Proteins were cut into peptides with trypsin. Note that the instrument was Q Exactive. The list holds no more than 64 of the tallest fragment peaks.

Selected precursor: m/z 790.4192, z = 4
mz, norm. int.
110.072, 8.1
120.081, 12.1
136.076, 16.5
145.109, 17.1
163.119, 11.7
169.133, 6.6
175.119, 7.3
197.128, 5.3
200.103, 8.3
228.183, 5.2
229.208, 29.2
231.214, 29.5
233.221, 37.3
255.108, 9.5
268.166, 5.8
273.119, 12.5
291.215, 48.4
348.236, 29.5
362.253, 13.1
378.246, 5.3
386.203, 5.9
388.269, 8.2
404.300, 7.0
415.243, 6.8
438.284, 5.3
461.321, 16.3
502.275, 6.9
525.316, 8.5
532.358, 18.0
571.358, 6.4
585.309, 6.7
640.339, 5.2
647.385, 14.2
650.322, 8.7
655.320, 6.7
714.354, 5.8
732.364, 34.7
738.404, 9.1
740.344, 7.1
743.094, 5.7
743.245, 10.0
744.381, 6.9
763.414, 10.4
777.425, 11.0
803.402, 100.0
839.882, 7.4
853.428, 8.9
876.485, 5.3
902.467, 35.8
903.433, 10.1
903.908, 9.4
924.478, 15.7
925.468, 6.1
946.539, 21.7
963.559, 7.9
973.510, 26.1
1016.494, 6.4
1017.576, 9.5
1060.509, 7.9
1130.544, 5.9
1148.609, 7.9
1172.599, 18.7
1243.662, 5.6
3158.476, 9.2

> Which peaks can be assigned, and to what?
y1 at 291.215; y2 at 348.236; y3 at 461.321; y4 at 532.358; y5 at 647.385; y8 at 946.539; y9 at 1017.576; y10 at 1148.609; b3 at 415.243; b4 at 502.275; b6 at 732.364; b7 at 803.402; b8 at 902.467; b9 at 973.510; b11 at 1172.599; b5-H2O at 585.309; b6-H2O at 714.354; int PV-CO at 169.133; int PV at 197.128; int QA at 200.103; int APV at 268.166; tag ion at 145.109

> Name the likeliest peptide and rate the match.
[iTRAQ4plex]-AQASTEAVAQAAPVAC[Carbamidomethyl]AGVLMAGELDALGK[iTRAQ4plex]
Match probability: 0.99
Other contenders: none